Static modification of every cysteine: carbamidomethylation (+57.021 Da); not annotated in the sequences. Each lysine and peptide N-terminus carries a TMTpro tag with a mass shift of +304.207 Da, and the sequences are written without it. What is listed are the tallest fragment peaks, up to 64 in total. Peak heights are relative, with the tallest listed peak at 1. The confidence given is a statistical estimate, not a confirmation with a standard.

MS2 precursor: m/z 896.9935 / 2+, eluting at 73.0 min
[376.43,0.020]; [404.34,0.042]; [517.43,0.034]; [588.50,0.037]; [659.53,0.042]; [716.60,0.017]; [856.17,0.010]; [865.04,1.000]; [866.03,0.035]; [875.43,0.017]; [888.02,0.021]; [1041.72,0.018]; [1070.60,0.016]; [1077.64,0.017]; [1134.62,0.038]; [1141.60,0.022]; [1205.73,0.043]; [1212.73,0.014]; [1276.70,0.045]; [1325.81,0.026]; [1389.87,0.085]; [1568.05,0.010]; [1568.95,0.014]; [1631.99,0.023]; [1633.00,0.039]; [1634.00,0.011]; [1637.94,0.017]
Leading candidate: VLAAGPVEM[Oxidation]ELTSR
Confidence: 90%
Formula: C71[13C]7H134N18[15N]2O25S; Calculated monoisotopic mass: 1791.9725 Da; Explained intensity: 27%; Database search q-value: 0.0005; Protein match: Iron ABC transporter ATP-binding protein (DEJ46_30850, A0A5P2AXH6); Residues: 225-238; Species: Streptomyces venezuelae; Observed mass: 1791.972 Da
Fragment ions:
[376.43,0.020] "a1"; [404.34,0.042] "b1"; [517.43,0.034] "b2"; [588.50,0.037] "b3"; [659.53,0.042] "b4"; [716.60,0.017] "b5"; [856.17,0.010] "?"; [865.04,1.000] "?"; [866.03,0.035] "?"; [875.43,0.017] "?"; [888.02,0.021] "precursor-18^2"; [1041.72,0.018] "b8"; [1070.60,0.016] "?"; [1077.64,0.017] "y9"; [1134.62,0.038] "y10"; [1141.60,0.022] "?"; [1205.73,0.043] "y11"; [1212.73,0.014] "?"; [1276.70,0.045] "y12"; [1325.81,0.026] "?"; [1389.87,0.085] "y13"; [1568.05,0.010] "?"; [1568.95,0.014] "?"; [1631.99,0.023] "?"; [1633.00,0.039] "?"; [1634.00,0.011] "?"; [1637.94,0.017] "?"

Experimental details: The biological source of the sample is Streptomyces venezuelae. Recorded for this sample: strain: NRRL B-65442; material: mycelium from agar colonies; time: 5 days; mixed channels: wild type and mtrA deletion, each on MYM agar and R2YE agar; genome: NZ_CP018074.1. Digested with trypsin. How were the spectra acquired? On Orbitrap Eclipse, using CID. Fragment tolerance: 0.5 m/z.